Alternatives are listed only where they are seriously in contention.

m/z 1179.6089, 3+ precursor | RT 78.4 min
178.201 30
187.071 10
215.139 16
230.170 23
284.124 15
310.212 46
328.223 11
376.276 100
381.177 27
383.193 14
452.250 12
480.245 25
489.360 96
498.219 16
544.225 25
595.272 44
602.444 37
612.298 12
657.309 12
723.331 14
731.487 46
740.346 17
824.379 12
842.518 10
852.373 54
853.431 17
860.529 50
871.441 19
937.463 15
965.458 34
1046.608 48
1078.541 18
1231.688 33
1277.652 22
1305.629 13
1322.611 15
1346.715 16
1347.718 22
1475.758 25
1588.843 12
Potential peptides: {"LTIIGEEDLPPGEVDQELIEDGQWEEILK(tmt)": "90%"}
Formula: C155[13C]4H251N34[15N]O55
Precursor mass error: +0.7 ppm
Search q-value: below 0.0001
From protein: 3'(2'),5'-bisphosphate nucleotidase 1 (Bpnt1, Q9Z0S1)
Protein positions: 69-97
Species: Mus musculus
Precursor neutral mass: 3535.805 Da
Stretches of unproven order: L1-T2, I4-D8, L9-L18, G22-Q23
Marked peaks:
178.201 30 none
187.071 10 int. GE
215.139 16 b2
230.170 23 tag ion
284.124 15 int. PGE
310.212 46 b3-H2O
328.223 11 b3
376.276 100 y1
381.177 27 int. PPGE
383.193 14 int. PGEV
452.250 12 none
480.245 25 int. PPGEV
489.360 96 y2
498.219 16 int. PGEVD
544.225 25 none
595.272 44 int. PPGEVD
602.444 37 y3
612.298 12 none
657.309 12 none
723.331 14 none
731.487 46 y4
740.346 17 none
824.379 12 none
842.518 10 y5-H2O
852.373 54 none
853.431 17 b8-H2O
860.529 50 y5
871.441 19 b8
937.463 15 none
965.458 34 none
1046.608 48 y6
1078.541 18 none
1231.688 33 y8
1277.652 22 none
1305.629 13 none
1322.611 15 none
1346.715 16 y9
1347.718 22 y9 13C
1475.758 25 y10
1588.843 12 y11

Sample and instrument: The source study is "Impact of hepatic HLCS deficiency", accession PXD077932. Species: Mus musculus. Recorded for this sample: run type: fraction series; material: liver; genotype: Hlcs floxed; time: 24 h fasted; tmt mix: eGFP-injected control and iCre-injected Hlcs liver knockout; fraction: 23. Digestion of the proteins employed trypsin. Recorded with HCD fragmentation (instrument: Orbitrap Fusion Lumos).